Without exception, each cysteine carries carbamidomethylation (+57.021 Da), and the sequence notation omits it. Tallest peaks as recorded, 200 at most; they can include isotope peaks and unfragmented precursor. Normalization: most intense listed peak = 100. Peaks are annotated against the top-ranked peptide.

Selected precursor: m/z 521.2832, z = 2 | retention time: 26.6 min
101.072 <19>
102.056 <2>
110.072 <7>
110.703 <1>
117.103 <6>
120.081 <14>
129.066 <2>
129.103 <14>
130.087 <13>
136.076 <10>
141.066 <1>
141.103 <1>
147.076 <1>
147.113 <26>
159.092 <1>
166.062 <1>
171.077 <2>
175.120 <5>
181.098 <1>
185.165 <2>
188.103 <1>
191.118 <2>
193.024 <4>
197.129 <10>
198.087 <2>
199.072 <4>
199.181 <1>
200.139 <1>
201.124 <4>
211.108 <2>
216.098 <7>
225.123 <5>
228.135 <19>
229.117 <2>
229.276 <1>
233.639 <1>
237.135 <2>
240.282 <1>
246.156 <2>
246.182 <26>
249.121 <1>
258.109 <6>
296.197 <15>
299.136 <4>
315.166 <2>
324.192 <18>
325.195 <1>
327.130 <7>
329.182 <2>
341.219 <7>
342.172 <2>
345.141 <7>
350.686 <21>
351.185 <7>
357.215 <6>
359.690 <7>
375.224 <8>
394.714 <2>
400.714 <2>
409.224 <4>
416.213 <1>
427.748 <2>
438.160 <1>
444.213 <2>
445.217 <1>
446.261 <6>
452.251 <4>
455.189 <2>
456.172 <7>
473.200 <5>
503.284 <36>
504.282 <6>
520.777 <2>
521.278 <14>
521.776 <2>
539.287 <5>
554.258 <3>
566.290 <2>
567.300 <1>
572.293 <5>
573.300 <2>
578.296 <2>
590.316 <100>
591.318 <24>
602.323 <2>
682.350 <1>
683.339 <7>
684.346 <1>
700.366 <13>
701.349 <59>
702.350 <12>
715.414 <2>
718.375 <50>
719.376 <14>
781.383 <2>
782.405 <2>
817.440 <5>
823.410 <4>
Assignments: 147.113 y1, 246.182 y2, 375.224 y3, 446.261 y4, 503.284 y5, 590.316 y6, 718.375 y7, 359.690 y7^2, 817.440 y8, 409.224 y8^2, 225.123 b2, 324.192 b3, 452.251 b4, 539.287 b5, 129.103 y1-18, 130.087 y1-17, 357.215 y3-18, 700.366 y7-18, 701.349 y7-17, 350.686 y7-18^2, 400.714 y8-17^2, 578.296 b6-18, 197.129 a2, 296.197 a3, 129.066 int(GA), 188.103 int(QS-28), 198.087 int(QS-18), 200.139 int(VQ-28), 201.124 int(EV-28), 211.108 int(EV-18), 216.098 int(QS), 228.135 int(VQ), 229.117 int(EV), 258.109 int(GAE), 315.166 int(VQS), 341.219 int(LVQ), 345.141 int(SGAE), 101.072 Imm-Q, 102.056 Imm-E, 325.195 b3+i, 351.185 y7-18^2+i, 591.318 y6+i, 702.350 y7-17+i, 719.376 y7+i
Candidate peptides: {"(-17.03)-QLVQSGAEVK": "99%"}
Modifications: cyclisation to pyroglutamate on the N-terminus; Theoretical neutral mass: 1040.5502 Da; Precursor error: +1.6 ppm; Matched intensity: 78%; Backbone bonds with an ion: 8 of 9; Neutral mass: 1040.552 Da

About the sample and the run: Organism: Homo sapiens. Sample details: material: saliva; clinical group: healthy. Dissociation method: HCD.